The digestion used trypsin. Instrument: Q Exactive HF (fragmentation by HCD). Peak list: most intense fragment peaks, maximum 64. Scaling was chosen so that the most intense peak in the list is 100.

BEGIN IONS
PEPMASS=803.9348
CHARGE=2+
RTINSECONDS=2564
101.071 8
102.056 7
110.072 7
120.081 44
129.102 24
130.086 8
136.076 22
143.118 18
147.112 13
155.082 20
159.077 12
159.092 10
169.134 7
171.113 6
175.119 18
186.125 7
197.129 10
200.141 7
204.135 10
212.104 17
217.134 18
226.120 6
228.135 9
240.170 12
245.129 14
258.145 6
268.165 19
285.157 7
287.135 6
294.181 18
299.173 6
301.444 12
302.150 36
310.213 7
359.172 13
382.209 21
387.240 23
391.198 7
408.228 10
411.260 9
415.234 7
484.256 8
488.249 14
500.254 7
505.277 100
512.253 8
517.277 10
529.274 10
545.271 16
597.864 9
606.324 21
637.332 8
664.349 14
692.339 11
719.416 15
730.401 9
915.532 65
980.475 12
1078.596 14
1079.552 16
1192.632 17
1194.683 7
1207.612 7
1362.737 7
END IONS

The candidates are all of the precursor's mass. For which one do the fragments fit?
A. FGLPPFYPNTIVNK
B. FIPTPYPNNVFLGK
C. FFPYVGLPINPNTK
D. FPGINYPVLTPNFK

D
Matched b and y ions: 4 for A, 3 for B, 2 for C and 16 for D.

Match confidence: 0.99
Matched peaks: {"505.28": "y4", "915.53": "y8", "120.08": "immonium F", "302.15": "b3", "129.10": "y1-18", "387.24": "a4", "136.08": "immonium Y", "606.32": "y5", "382.21": "internal-PGIN", "155.08": "internal-PG", "268.17": "internal-PGI", "294.18": "y2", "217.13": "a2", "143.12": "internal-GI-28", "212.10": "internal-PN", "1192.63": "y10", "545.27": "internal-PGINY", "719.42": "y6", "664.35": "a6", "245.13": "b2", "1078.60": "y9", "488.25": "y4-17", "359.17": "internal-PNF", "147.11": "y1", "692.34": "b6", "408.23": "y3", "197.13": "internal-PV", "529.27": "b5", "730.40": "y13^2", "228.14": "internal-IN", "411.26": "internal-PVLT", "130.09": "y1-17", "512.25": "b5-17", "285.16": "internal-GIN", "169.13": "internal-PV-28", "1362.74": "y12", "200.14": "internal-IN-28", "391.20": "y3-17", "310.21": "internal-PVL", "415.23": "b4", "171.11": "internal-GI"}